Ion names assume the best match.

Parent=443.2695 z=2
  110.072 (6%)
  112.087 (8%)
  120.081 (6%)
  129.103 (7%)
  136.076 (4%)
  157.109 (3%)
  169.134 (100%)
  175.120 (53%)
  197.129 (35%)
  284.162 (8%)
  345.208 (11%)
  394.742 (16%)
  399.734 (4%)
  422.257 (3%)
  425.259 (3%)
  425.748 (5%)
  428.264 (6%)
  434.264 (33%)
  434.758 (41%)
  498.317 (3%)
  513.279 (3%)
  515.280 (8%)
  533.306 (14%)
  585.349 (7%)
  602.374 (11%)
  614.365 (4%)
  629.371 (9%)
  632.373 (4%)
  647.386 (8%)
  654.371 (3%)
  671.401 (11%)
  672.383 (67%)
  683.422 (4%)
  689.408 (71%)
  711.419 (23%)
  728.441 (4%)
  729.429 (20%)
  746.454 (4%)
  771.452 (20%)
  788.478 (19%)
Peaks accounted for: 175.120 [y1 +R], 602.374 [y5], 689.408 [y6 +S], 345.208 [y6++], 788.478 [y7 +V], 394.742 [y7++], 197.129 [b2 +PV], 284.162 [b3 +S], 711.419 [b7], 157.109 [y1-H2O], 498.317 [y4-NH3], 585.349 [y5-NH3], 671.401 [y6-H2O], 672.383 [y6-NH3], 771.452 [y7-NH3], 169.134 [a2], 683.422 [a7], 434.264 [parent-H2O++], 434.758 [parent-NH3++], 428.264 [internal SALR], 112.087 [imm. R-NH3]
Potential peptides: {"PVSSALRR": "95%"}
Monoisotopic mass: 884.5192 Da
Mass error: +5.9 ppm
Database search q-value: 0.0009
Organism: Acididesulfobacillus acetoxydans
Measured neutral mass: 884.524 Da
Peptide ends: one end was not made by the enzyme

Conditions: The sample under study is from Acididesulfobacillus acetoxydans. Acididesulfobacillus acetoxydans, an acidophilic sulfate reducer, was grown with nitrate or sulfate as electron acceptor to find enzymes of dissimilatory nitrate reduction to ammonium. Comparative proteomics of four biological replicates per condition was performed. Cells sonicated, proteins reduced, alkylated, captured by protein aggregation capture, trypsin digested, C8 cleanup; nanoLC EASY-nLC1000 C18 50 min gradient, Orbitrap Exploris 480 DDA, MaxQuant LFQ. The sample: strain: DSM 29876; material: cells; medium: anoxic basal medium with glycerol and yeast extract; time: mid-exponential phase; treatment: nitrate as electron acceptor (20 mM nitrate). Digested with trypsin. Tandem mass spectra were obtained on Orbitrap Exploris 480 by means of HCD fragmentation.